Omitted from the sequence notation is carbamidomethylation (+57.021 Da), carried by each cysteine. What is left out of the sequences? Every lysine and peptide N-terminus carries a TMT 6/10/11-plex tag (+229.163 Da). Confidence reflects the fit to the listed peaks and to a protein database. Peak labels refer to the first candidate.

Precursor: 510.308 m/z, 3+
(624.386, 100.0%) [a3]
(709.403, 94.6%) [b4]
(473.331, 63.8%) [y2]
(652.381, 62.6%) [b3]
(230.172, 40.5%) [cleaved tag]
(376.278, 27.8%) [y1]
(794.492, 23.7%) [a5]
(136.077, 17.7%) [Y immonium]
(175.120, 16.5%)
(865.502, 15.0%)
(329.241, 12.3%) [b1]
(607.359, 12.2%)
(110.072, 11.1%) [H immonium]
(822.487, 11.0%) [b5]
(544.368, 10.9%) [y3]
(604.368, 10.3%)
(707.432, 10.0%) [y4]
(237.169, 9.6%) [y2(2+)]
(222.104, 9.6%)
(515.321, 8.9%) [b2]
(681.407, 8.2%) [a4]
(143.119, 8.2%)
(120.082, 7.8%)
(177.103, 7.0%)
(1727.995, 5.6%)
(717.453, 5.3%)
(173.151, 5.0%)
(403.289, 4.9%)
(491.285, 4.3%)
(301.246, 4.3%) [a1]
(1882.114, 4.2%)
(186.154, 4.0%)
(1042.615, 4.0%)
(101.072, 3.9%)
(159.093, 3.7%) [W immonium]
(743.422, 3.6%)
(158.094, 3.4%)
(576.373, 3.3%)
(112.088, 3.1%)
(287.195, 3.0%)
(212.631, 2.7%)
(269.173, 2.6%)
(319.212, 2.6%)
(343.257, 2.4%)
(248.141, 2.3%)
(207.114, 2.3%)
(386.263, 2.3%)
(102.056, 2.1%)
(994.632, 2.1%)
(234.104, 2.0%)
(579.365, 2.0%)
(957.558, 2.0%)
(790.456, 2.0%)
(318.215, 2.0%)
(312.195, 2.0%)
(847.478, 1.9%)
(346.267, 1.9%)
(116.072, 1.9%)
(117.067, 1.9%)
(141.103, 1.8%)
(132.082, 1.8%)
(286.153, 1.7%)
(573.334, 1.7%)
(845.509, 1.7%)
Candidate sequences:
* VWHGIYAPK: near certain, 99%
Modifications: only the fixed ones
Molecular formula: C69[13C]8H115N15[15N]2O15
Explained intensity: 73%
Stretches of unproven order: none

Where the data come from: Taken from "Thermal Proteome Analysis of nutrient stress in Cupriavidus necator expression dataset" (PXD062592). Species sampled: Cupriavidus necator H16. Recorded for this sample: strain: H16; material: cells. Proteolytic enzyme: trypsin. Mass spectrometer used: Q Exactive. These are deconvoluted peaks, so an ion of higher charge, the precursor included, can appear at its 1+ m/z.